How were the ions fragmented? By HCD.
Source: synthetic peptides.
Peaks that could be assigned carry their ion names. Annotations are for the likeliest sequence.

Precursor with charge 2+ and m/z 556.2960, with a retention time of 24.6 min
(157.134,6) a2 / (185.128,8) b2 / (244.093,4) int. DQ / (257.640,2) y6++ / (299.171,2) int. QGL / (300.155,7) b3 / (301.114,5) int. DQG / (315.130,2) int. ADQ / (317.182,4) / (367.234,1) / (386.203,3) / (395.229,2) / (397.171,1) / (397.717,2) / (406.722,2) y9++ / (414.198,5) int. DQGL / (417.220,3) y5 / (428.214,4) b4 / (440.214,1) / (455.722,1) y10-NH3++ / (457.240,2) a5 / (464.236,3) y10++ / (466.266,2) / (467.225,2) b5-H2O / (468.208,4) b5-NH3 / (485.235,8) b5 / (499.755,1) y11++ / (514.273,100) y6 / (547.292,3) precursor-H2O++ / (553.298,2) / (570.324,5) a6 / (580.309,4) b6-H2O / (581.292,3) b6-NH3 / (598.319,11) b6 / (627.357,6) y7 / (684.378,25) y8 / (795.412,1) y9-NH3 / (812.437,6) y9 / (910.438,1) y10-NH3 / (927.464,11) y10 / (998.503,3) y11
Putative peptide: LADQGLPGGGAR
Assignment confidence: 99%
Other contenders: nothing close
PTMs: none; Formula: C46H78N16O16; Calculated mass: 1110.5782 Da; Error: -0.7 ppm; Backbone bonds with an ion: 7 of 11; Neutral mass: 1110.577 Da; Order not shown by the fragments: G8-R12